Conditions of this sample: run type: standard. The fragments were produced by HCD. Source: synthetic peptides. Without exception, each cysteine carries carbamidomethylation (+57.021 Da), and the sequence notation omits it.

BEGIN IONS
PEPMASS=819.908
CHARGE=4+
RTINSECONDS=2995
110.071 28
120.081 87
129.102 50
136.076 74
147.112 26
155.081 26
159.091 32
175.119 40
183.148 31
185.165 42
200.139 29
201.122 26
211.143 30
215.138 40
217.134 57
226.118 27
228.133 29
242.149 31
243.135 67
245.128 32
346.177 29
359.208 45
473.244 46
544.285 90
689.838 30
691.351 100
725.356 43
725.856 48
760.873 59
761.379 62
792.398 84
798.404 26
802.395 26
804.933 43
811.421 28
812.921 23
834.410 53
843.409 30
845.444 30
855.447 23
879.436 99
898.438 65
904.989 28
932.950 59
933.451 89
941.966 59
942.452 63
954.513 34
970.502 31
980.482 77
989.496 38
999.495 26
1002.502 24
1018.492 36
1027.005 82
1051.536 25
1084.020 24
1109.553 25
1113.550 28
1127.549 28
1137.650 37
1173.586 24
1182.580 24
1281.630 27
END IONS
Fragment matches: 175.119: y1, 359.208: y3, 473.244: y4, 544.285: y5, 691.351: y6, 346.177: y6^2+, 792.398: y7, 879.436: y8, 980.482: y9, 1127.549: y10, 1281.630: y12, 1113.550: b9, 689.838: b11^2+, 725.356: b12^2+, 760.873: b13^2+, 834.410: b14^2+, 898.438: b15^2+, 941.966: b16^2+, 1027.005: b18^2+, 245.128: y2-NH3, 1109.553: y10-H2O, 932.950: b16-H2O^2+, 933.451: b16-NH3^2+, 989.496: b17-H2O^2+, 1018.492: b18-NH3^2+, 185.165: a2, 155.081: internal GP, 201.122: internal SL, 110.071: imm. H, 120.081: imm. F, 159.091: imm. W, 725.856: b12^2+ 13C, 761.379: b13^2+ 13C
Best candidate: LVSDPCRWVHQAAFQSLGPFTSTFANPSR (confidence 99%)
PTMs: only the fixed ones; Formula: C147H218N42O42S; Theoretical neutral mass: 3275.5935 Da; Stretches of unproven order: L1-V9, H10-Q11, P27-S28